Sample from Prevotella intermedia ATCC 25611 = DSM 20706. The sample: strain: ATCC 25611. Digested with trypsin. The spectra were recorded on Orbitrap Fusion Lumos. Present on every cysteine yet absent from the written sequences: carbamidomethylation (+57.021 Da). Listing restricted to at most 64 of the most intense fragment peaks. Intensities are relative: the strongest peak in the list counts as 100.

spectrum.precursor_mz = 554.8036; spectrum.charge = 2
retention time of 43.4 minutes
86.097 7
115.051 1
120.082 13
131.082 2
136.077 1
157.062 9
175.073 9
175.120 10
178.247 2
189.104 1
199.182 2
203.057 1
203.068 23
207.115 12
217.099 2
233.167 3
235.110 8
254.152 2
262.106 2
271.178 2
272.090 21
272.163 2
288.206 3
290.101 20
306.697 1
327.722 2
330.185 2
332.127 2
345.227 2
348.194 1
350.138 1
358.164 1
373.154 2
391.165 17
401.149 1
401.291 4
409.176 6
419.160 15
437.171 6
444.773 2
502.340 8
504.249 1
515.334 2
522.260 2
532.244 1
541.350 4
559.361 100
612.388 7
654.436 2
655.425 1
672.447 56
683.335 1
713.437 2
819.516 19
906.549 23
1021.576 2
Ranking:
#1 SDSFIGTLLR 0.65
#2 SDSFIGTLIR 0.30
The sequence fits with Ile and with Leu.
Neutral mass: 1107.593 Da
Peaks accounted for under the best match:
  559.36 y_5
  672.45 y_6
  203.07 b_2
  906.55 y_8
  272.09 b_3-H2O
  290.10 b_3
  819.52 y_7
  419.16 b_4-H2O
  120.08 imm. F
  207.12 int(SF-CO)
  175.12 y_1
  175.07 a_2
  502.34 y_4
  235.11 int(SF)
  86.10 imm. L/I
  409.18 a_4
  437.17 b_4
  401.29 y_3
  541.35 y_5-H2O
  288.21 y_2
  332.13 int(DSF-H2O)
  271.18 y_2-NH3
  444.77 y_8-H2O²⁺
  254.15 int(IGT-H2O)
  654.44 y_6-H2O
  327.72 y_6-H2O²⁺
  1021.58 y_9
  330.19 int(SFI-H2O)
  262.11 a_3
  217.10 int(SF-H2O)
  272.16 int(IGT)
  532.24 b_5-H2O
  350.14 int(DSF)
  348.19 int(SFI)
  655.43 y_6-NH3